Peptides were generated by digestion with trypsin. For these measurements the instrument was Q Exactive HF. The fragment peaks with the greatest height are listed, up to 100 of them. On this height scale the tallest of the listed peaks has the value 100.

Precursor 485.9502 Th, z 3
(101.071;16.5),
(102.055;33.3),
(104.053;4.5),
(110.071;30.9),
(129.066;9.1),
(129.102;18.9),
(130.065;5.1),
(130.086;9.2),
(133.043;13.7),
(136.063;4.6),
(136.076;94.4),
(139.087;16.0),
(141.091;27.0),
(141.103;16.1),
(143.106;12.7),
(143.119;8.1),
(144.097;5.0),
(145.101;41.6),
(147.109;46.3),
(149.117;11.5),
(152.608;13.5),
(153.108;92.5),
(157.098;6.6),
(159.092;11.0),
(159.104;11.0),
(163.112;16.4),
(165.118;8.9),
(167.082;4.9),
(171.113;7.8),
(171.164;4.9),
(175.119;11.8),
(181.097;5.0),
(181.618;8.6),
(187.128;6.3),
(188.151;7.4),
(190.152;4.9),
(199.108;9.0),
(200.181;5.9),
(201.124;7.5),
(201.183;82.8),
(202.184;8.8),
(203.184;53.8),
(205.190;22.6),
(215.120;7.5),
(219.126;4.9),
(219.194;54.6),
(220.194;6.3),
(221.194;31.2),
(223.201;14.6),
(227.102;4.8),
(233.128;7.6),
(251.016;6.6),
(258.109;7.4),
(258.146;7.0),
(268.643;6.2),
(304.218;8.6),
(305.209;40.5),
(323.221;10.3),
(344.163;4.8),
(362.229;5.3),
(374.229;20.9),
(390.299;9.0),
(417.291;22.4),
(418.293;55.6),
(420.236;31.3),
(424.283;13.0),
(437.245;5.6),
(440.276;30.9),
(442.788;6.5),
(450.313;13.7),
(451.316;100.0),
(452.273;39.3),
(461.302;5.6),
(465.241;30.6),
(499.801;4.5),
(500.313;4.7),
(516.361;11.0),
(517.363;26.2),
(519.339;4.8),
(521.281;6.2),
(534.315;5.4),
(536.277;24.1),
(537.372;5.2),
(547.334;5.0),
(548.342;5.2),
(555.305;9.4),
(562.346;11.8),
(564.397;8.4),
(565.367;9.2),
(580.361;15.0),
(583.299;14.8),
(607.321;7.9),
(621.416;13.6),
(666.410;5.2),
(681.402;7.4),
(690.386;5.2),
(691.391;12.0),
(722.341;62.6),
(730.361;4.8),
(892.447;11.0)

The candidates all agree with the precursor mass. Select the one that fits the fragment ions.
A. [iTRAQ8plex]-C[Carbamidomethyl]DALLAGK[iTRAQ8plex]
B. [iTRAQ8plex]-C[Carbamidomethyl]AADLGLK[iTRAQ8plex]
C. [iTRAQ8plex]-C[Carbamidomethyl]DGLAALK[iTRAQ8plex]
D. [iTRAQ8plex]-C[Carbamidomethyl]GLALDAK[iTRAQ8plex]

B
The matched b and y ions number 2 for A, 8 for B, 4 for C and 2 for D.

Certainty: almost certain
Peak assignments:
y1: 451.316
y2: 564.397
y3: 621.416
b1: 465.241
b2: 536.277
b3: 607.321
b4: 722.341
b6: 892.447
y6-NH3²⁺: 452.273
a1: 437.245
imm. C(cam): 133.043
whole tag: 305.209